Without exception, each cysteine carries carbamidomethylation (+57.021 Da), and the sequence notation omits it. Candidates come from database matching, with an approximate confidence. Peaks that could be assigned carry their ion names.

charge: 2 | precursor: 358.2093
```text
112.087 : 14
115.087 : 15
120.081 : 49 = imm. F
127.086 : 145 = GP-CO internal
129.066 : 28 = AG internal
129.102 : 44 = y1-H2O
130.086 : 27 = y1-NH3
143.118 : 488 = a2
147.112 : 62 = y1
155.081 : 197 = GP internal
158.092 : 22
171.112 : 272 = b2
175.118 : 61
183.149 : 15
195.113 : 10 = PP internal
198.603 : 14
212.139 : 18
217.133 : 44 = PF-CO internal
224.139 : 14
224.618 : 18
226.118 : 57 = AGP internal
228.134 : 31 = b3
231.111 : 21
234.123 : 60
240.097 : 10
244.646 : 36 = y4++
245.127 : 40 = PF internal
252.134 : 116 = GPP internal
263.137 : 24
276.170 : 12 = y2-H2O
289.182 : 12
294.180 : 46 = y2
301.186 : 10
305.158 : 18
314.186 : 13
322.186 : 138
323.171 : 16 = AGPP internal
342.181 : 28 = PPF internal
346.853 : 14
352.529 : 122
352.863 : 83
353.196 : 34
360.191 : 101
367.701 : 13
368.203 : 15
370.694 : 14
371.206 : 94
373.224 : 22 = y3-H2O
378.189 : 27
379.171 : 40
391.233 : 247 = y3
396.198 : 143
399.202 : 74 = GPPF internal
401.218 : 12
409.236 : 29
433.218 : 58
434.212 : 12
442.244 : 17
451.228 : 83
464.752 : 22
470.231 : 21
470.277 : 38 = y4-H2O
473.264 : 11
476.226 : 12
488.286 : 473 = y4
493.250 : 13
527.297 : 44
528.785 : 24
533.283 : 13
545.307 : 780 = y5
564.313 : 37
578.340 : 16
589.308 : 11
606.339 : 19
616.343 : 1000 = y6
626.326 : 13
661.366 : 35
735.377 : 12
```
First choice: VAGPPFK 0.99
Calculated mass: 714.4065 Da
Error: -3.4 ppm
Bonds covered: 6 of 6
Protein match: Mediator of RNA polymerase II transcription subunit 14 (MED14, O60244)
Residues: 1289-1295
Order not shown by the fragments: none

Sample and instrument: The sample is from Homo sapiens. Protease for the digest: trypsin. Peptides were fragmented with HCD.